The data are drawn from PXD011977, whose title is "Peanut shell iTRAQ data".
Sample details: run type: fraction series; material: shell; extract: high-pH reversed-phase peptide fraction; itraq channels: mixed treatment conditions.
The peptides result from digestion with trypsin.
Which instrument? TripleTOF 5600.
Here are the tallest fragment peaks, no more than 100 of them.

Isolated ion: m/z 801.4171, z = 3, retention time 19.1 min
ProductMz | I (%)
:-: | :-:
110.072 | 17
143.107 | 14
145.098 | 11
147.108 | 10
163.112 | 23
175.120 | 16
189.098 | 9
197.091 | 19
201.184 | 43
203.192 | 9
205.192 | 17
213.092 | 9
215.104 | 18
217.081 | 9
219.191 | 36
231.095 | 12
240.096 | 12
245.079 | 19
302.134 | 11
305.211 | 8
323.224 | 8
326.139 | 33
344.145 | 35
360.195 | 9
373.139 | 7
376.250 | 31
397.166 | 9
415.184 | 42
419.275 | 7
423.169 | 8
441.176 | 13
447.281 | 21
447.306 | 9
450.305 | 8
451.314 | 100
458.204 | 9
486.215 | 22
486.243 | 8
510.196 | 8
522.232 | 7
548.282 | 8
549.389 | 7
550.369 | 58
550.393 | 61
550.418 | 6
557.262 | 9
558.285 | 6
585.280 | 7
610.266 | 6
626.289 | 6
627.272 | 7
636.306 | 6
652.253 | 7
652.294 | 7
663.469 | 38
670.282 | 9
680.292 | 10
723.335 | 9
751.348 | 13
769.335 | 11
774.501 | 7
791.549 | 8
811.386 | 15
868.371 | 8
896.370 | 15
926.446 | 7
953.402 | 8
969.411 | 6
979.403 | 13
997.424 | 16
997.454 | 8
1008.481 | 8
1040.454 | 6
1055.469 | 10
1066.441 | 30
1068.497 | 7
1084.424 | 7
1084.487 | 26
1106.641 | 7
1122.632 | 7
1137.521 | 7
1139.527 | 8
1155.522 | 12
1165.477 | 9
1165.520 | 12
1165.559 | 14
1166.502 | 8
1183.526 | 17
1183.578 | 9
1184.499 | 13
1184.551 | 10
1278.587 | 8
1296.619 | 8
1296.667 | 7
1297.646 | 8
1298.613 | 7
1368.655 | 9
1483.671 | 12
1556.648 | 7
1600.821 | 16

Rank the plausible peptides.
(+42.01)-ATEAAASDHTSVIADEQIVK(+304.21)
ID confidence: high

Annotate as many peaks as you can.
451.314 = y1; 550.393 = y2; 415.184 = b4; 663.469 = y3; 344.145 = b3; 326.139 = b3-H2O; 1066.441 = b11-H2O; 486.215 = b5; 197.091 = b2-H2O; 215.104 = b2; 1183.526 = b12; 110.072 = immonium H; 997.424 = b10; 896.370 = b9; 441.176 = internal-SDHT; 979.403 = b10-H2O; 1165.520 = b12-H2O; 302.134 = internal-TEA; 397.166 = b4-H2O; 557.262 = b6; 305.211 = intact tag; 1296.619 = b13; 1278.587 = b13-H2O; 373.139 = internal-DEQ; 774.501 = y4-NH3; 1106.641 = y7; 626.289 = b7-H2O

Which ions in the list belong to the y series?
y1, y2, y3 and y7.

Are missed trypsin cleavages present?
Count: 0.